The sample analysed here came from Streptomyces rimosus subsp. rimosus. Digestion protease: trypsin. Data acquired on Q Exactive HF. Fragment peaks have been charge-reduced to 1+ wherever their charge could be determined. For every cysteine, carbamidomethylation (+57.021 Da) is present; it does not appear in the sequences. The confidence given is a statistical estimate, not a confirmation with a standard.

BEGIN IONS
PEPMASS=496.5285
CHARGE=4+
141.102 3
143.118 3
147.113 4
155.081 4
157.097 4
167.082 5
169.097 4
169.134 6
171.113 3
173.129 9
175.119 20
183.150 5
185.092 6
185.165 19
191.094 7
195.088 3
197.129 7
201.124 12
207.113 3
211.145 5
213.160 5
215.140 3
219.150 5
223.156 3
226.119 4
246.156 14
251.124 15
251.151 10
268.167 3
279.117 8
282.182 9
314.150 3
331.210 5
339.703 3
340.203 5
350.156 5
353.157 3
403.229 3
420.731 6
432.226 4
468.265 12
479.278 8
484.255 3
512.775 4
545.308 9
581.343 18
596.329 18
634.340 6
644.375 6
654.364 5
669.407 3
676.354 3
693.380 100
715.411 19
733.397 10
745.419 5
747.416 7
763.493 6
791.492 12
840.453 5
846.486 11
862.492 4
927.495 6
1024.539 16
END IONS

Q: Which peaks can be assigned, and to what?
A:
ion	m/z
y1	175.119
y3	331.210
y4	468.265
y6	596.329
y7	693.380
y8	840.453
y8++	420.731
y9	927.495
y10	1024.539
y10++	512.775
b2	213.160
b7	733.397
b8	846.486
y7-NH3	676.354
a2	185.165
internal PA-CO	141.102
internal PG	155.081
internal GV	157.097
internal PS-H2O	167.082
internal PA	169.097
internal LP-CO	183.150
internal PS	185.092
internal HG	195.088
internal LP	211.145
internal PGA	226.119
internal PAL	282.182
internal NTH	353.157

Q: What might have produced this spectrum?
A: IVNTHPALLPSFPGAHGVR
Est. probability: 99%

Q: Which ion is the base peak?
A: The identity of the m/z 693.380 peak is y7: the last 7 residues (PGAHGVR), charge 1+.

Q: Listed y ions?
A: y1, y3, y4, y6, y7, y8, y9 and y10.

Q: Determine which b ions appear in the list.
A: b2, b7 and b8.